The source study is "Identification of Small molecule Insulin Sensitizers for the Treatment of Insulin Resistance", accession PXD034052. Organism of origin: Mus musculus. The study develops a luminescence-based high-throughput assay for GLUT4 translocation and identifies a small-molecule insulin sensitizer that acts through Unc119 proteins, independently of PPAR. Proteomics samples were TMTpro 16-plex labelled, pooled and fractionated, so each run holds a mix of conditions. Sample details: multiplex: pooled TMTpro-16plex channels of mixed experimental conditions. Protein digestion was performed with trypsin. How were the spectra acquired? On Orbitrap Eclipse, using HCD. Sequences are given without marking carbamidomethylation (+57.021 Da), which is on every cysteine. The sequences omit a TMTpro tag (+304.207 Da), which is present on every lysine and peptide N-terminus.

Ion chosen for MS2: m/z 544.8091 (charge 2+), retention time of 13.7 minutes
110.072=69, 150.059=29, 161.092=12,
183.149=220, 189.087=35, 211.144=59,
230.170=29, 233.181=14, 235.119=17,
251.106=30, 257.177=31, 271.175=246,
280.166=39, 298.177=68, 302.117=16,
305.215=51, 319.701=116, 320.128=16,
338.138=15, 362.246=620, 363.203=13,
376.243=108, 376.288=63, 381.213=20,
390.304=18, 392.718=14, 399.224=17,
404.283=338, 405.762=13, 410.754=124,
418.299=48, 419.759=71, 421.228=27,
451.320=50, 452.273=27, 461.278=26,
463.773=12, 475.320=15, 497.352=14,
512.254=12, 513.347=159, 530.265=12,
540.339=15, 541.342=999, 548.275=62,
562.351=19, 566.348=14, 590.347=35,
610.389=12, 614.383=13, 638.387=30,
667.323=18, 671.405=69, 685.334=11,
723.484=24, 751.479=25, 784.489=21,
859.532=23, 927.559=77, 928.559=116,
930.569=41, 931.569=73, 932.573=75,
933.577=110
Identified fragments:
y1: 150.059
y2: 251.106
y3: 338.138
y5: 548.275
y6: 685.334
b1: 404.283
b2: 541.342
b4: 751.479
b4^2: 376.243
b5^2: 419.759
y3-H2O: 320.128
y5-H2O: 530.265
y6-H2O: 667.323
b5-H2O^2: 410.754
b6-H2O^2: 461.278
a1: 376.288
a2: 513.347
a4: 723.484
ST-CO internal: 161.092
PI-CO internal: 183.149
ST internal: 189.087
PI internal: 211.144
HP internal: 235.119
PIS-H2O internal: 280.166
PIS internal: 298.177
PIST internal: 399.224
imm H: 110.072
cleaved tag: 305.215
Candidates, best first:
1) VHPISTM (confident, 99%)
Mods: only the fixed ones | Calculated mass: 1087.6021 Da | Mass error: +1.5 ppm | Explained intensity: 56% | Backbone bonds with an ion: 5 of 6 | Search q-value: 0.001 | Protein: L-lactate dehydrogenase A chain (Ldha, P06151) | Location: 270-276 | Protein's organism: Mus musculus | Observed mass: 1087.604 Da | Cleavage: one end was not made by the enzyme